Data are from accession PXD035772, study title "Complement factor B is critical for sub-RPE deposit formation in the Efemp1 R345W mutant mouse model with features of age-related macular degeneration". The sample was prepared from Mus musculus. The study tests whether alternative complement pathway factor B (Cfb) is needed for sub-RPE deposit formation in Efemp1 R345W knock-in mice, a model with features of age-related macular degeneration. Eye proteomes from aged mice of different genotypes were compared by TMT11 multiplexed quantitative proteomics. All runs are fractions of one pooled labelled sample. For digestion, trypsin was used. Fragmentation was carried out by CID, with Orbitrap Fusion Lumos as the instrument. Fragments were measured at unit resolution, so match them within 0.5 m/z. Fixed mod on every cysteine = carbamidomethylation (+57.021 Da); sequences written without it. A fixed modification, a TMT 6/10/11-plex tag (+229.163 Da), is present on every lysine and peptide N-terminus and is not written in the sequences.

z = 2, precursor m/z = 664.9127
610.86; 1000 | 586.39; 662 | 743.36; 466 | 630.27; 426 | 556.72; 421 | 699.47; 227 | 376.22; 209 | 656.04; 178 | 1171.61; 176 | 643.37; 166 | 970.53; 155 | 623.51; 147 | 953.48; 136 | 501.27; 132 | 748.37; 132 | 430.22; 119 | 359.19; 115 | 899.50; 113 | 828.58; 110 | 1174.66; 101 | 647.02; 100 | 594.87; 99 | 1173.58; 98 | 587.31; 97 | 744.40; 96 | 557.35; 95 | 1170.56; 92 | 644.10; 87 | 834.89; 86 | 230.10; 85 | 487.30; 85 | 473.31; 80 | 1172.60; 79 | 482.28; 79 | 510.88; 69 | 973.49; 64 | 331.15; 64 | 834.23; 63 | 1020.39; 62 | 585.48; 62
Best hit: EAAELPIK
Certainty: very strong
Modified residues: only the fixed ones; Formula: C55[13C]8H107N11[15N]2O17; From protein: Zinc transporter ZIP10 (Slc39a10, Q6P5F6); Residues: 158-165; Protein's organism: Mus musculus; Observed mass: 1327.811 Da
What each peak is: 331.15 = a1, 359.19 = b1, 376.22 = y1, 430.22 = b2, 473.31 = a3, 501.27 = b3, 586.39 = y3, 587.31 = y3 isotope, 630.27 = b4, 656.04 = precursor-H2O²⁺, 699.47 = y4, 743.36 = b5, 744.40 = b5 isotope, 828.58 = y5, 899.50 = y6, 953.48 = b7, 970.53 = y7